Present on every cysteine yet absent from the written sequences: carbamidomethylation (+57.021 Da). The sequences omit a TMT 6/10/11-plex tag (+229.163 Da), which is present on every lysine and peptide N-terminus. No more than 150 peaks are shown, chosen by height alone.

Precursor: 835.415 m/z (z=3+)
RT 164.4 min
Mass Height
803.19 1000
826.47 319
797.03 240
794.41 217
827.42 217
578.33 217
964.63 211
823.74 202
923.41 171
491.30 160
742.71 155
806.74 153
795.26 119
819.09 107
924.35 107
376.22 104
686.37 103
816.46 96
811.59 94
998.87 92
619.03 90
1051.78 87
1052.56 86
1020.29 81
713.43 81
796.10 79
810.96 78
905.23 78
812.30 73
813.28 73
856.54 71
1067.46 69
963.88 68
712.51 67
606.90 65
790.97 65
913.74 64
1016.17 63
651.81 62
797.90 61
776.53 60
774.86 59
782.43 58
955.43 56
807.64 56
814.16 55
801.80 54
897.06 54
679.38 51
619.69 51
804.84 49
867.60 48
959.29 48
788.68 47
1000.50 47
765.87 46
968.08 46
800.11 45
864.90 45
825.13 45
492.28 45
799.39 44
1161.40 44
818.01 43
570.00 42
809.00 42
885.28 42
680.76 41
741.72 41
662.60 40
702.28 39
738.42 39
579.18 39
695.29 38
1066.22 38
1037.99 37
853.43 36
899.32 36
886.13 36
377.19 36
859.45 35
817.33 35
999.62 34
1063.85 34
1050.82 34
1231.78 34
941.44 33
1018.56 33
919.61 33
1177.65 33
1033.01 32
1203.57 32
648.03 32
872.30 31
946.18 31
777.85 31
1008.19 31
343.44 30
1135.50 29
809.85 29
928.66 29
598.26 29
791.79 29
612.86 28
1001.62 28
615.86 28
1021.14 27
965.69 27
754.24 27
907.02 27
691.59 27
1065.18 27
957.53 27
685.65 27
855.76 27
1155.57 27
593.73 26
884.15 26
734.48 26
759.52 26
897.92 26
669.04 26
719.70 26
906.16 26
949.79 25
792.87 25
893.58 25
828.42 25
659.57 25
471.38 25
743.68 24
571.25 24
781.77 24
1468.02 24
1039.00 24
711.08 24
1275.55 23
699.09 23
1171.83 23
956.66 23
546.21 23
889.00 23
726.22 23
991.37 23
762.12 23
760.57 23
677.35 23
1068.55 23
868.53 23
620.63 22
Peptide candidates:
1) LGAGALNPGSYAS[+79.9663]LEDTSDK (confidence 0.80)
2) LGAGALNPGS[+79.9663]YASLEDTSDK (confidence 0.15)
Protein match: CLIP-associating protein 2 (Clasp2, Q8BRT1)
Residues: 401-420
Measured neutral mass: 2503.223 Da
What each peak is (top candidate):
| m/z | ion |
|---|---|
| 376.22 | y1+ |
| 491.30 | y2+ |
| 578.33 | y3+ |
| 679.38 | y4+ |
| 794.41 | y5+ |
| 923.41 | y6+ |
| 1203.57 | y8+ |
| 471.38 | b3+ |
| 712.51 | b6+ |
| 826.47 | b7+ |
| 806.74 | b15-H3PO4++ |
| 742.71 | b14-H3PO4++ or y12-H3PO4++ |
| 803.19 | prec-H3PO4+++ |
| 377.19 | y1+ isotope |
| 492.28 | y2+ isotope |
| 579.18 | y3+ isotope |
| 795.26 | y5+ isotope |
| 827.42 | b7+ isotope |
| 924.35 | y6+ isotope |

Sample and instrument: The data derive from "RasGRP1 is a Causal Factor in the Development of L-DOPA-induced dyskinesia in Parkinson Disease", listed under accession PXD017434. Material from Mus musculus was analysed. Sample conditions: material: striatum; treatment: L-DOPA; extract: phosphopeptide enrichment (Fe-NTA). Peptides were produced with trypsin as the protease. Instrument and fragmentation method: Orbitrap Fusion, CID. Expect fragment mass errors of up to 0.5 m/z.